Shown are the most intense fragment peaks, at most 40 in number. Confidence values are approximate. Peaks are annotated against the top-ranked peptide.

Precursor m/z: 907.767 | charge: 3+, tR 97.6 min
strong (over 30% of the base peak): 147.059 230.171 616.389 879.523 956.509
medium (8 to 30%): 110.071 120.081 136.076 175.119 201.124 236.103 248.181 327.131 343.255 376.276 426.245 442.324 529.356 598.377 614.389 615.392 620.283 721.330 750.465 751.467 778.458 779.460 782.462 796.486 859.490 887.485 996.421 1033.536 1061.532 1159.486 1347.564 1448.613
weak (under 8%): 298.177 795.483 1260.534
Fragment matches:
175.119  y1
620.283  y5
721.330  y6
996.421  y8
1159.486  y9
1260.534  y10
1347.564  y11
1448.613  y12
343.255  b1
442.324  b2
529.356  b3
616.389  b4
887.485  b6
1061.532  b7
598.377  b4-H2O
859.490  a6
1033.536  a7
201.124  internal VT
136.076  imm. Y
230.171  cleaved tag
Candidate sequences:
  [+229.1629]-LVSSPC[+71.0371]C[+71.0371]IVTSTYGW[+31.9898]TANMER (toss-up, 40%)

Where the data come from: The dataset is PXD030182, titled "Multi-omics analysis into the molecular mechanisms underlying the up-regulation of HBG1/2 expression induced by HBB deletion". This sample is of Homo sapiens origin. The enzyme used for digestion was trypsin. Setup: LTQ Orbitrap, HCD.